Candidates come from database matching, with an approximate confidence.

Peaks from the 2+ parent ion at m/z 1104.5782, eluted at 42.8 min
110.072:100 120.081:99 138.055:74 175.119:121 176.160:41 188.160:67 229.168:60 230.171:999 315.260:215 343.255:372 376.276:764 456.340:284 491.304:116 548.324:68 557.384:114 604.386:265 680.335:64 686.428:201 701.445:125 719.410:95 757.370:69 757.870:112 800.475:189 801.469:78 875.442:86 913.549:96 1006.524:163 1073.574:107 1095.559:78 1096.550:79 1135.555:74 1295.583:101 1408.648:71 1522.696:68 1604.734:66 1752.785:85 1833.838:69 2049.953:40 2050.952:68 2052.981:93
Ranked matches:
#1 [TMT6plex]-ILTENLC[Carbamidomethyl]EGTEDLDK[TMT6plex]	almost certain, 99%
Monoisotopic mass: 2207.1397 Da | Mass error: +1.0 ppm | Cleavages seen: 12 of 14 | Source protein: Intermembrane lipid transfer protein VPS13C (VPS13C, Q709C8) | Protein positions: 1366-1380 | Species: Homo sapiens | Measured neutral mass: 2207.142 Da
Annotation:
intact tag 230.17
a1 315.26
b1 343.26
y1 376.28
b2 456.34
y2 491.30
b3 557.38
y3 604.39
b4 686.43
y4 719.41
b5 800.48
b6 913.55
y7 1006.52
b7 1073.57
precursor-H2O++ 1095.56
y8 1135.56
y9 1295.58
y11 1522.70
y13 1752.79

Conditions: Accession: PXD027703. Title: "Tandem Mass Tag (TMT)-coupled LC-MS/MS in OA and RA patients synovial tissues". Species: Homo sapiens. Recorded for this sample: run type: fraction series; material: synovial tissue; mixed groups: rheumatoid arthritis pools and osteoarthritis pools; extract: high pH reversed-phase peptide fraction. The enzyme used for digestion was trypsin. Instrument: Q Exactive; fragmentation: HCD.